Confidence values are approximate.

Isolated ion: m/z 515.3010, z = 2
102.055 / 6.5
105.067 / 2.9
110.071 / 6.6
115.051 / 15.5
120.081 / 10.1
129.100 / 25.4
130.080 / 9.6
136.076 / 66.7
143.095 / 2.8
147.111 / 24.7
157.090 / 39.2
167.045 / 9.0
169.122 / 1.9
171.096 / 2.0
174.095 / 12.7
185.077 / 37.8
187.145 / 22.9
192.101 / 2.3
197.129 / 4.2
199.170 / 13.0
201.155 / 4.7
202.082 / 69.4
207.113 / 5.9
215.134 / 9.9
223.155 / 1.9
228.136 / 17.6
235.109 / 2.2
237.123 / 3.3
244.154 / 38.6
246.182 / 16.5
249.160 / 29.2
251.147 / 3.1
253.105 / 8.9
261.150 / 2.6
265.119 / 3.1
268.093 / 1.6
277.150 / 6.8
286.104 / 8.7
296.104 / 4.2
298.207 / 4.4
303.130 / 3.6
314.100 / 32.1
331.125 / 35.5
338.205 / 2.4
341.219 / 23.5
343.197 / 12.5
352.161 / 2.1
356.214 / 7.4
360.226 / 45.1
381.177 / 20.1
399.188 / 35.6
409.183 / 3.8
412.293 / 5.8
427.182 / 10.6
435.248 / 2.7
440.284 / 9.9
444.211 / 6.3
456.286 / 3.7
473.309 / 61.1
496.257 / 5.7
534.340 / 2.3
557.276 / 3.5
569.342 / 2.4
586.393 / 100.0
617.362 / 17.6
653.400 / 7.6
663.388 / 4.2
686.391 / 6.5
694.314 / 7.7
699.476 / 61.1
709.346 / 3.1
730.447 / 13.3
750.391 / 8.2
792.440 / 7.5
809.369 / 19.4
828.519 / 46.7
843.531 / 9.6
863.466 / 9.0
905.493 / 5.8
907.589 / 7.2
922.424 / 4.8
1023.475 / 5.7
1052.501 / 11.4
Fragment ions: 102.055 immonium E, 147.111 y_1, 202.082 b_2, 228.136 int IN, 246.182 y_2, 303.130 a_3, 314.100 b_3-NH3, 331.125 b_3, 341.219 int LIN, 343.197 y_3-NH3, 360.226 y_3, 427.182 b_4-NH3, 440.284 int LINV, 444.211 b_4, 456.286 y_4-NH3, 473.309 y_4, 586.393 y_5, 699.476 y_6, 828.519 y_7
Sequence: SNELLINVK (secure, 99%)
Modifications: none; Calculated monoisotopic mass: 1028.5866 Da; Share of listed intensity explained: 47%; Cleavages seen: 7 of 8; Order taken from the database: S1-N2

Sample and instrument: Protease: trypsin.